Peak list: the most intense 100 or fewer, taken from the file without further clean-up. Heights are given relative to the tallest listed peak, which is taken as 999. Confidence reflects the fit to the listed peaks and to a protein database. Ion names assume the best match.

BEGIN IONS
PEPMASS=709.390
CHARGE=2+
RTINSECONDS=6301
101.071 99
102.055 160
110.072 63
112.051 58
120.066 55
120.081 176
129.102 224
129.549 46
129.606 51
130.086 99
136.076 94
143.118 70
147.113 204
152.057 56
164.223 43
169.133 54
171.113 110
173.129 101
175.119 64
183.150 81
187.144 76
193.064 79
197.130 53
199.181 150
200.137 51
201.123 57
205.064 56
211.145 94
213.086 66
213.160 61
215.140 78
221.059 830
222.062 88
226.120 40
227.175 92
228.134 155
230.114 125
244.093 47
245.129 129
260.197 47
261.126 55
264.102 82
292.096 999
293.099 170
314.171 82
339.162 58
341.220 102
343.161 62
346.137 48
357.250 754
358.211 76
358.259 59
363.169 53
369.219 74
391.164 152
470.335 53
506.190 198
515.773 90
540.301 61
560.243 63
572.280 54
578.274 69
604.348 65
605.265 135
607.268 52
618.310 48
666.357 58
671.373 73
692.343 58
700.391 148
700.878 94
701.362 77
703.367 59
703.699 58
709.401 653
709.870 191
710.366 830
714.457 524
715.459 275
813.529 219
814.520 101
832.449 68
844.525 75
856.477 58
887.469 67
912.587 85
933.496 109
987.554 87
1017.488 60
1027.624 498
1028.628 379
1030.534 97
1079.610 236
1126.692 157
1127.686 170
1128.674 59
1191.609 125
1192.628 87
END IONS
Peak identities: 147.11 is y1 +K; 260.20 is y2 +I; 357.25 is y3 +P; 470.34 is y4 +I; 714.46 is y6 +PF; 813.53 is y7 +V; 912.59 is y8 +V; 1027.62 is y9 +D; 1126.69 is y10 +V; 221.06 is b2 +M(diox)G; 292.10 is b3 +A; 391.16 is b4 +V; 506.19 is b5 +D; 605.27 is b6 +V; 129.10 is y1-H2O; 130.09 is y1-NH3; 193.06 is a2; 264.10 is a3; 363.17 is a4; 700.39 is precursor-H2O 2+; 700.88 is precursor-NH3 2+; 143.12 is internal AV-CO; 169.13 is internal VP-CO; 171.11 is internal AV; 183.15 is internal IP-CO; 197.13 is internal VP; 211.15 is internal IP; 228.13 is internal GAV; 245.13 is internal PF; 314.17 is internal VDV; 343.16 is internal GAVD; 358.21 is internal PFI; 120.08 is imm F; 222.06 is b2 13C; 293.10 is b3 13C; 715.46 is y6 13C; 1028.63 is y9 13C; 1127.69 is y10 13C
Putative peptide: M(diox)GAVDVVPFIPIK
Probability: 85%
Modifications: dioxidation on M1 | Molecular formula: C66H108N14O18S | Calculated monoisotopic mass: 1416.7687 Da | Cleavages seen: 10 of 12

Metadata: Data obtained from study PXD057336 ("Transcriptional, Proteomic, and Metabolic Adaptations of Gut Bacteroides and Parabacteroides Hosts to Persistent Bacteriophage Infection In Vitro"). Proteins were cut into peptides with trypsin. Instrument used: Orbitrap Exploris 480. Fragmentation used: HCD.